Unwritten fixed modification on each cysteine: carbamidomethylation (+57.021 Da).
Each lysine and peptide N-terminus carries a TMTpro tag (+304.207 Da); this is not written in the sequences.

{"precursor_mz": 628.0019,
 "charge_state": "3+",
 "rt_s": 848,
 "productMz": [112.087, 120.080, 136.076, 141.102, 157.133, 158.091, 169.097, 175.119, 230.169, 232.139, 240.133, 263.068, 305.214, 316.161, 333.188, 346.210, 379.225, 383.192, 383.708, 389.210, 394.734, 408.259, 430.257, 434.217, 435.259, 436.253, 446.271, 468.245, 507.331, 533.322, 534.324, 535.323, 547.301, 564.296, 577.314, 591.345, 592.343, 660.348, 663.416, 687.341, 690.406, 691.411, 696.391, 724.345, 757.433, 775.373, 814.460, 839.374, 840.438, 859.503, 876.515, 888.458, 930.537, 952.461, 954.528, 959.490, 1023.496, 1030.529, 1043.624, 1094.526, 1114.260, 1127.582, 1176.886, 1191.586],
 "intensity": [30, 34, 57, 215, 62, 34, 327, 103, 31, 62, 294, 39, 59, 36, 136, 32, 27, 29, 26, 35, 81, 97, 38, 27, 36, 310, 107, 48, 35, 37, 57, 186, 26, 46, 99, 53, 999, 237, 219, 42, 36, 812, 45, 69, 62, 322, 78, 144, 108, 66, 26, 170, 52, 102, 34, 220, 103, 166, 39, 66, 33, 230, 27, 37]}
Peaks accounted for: 175.12 is y1+, 232.14 is y2+, 333.19 is y3+, 446.27 is y4+, 577.31 is y5+, 724.35 is y6+, 839.37 is y7+, 952.46 is y8+, 1023.50 is y9+, 1094.53 is y10+, 1191.59 is y11+, 436.25 is b1+, 535.32 is b2+, 592.34 is b3+, 691.41 is b4+, 859.50 is b6+, 930.54 is b7+, 1043.62 is b8+, 158.09 is y1-NH3+, 316.16 is y3-NH3+, 660.35 is y6-CH4SO+, 775.37 is y7-CH4SO+, 888.46 is y8-CH4SO+, 959.49 is y9-CH4SO+, 1030.53 is y10-CH4SO+, 1127.58 is y11-CH4SO+, 408.26 is a1+, 507.33 is a2+, 663.42 is a4+, 141.10 is internal PA-CO, 169.10 is internal PA, 240.13 is internal PAA, 263.07 is internal DM[+15.9949], 468.25 is internal PAALD, 112.09 is R-NH3 immonium, 305.21 is cleaved tag
Candidates:
1. MVGVPAALDM[+15.9949]MLTGR (0.95)
Precursor error: -0.4 ppm; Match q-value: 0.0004; From protein: Trifunctional enzyme subunit alpha, mitochondrial (HADHA, P40939); Location: 191-205; Precursor neutral mass: 1880.984 Da; Order not fixed by the main ion series: none
Likely interfering peptide: DLYSGLIGPLIVCR, charge 3, m/z 627.36; its peaks: 434.22 is y3+, 533.32 is b2+, 547.30 is y4+, 696.39 is b3+, 757.43 is y6+, 814.46 is y7+, 840.44 is b5+

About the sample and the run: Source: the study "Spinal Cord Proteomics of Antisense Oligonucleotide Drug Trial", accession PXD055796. Material from Homo sapiens was analysed. The sample was digested using trypsin. The peptide ions were fragmented by HCD; the mass spectrometer was Orbitrap Astral.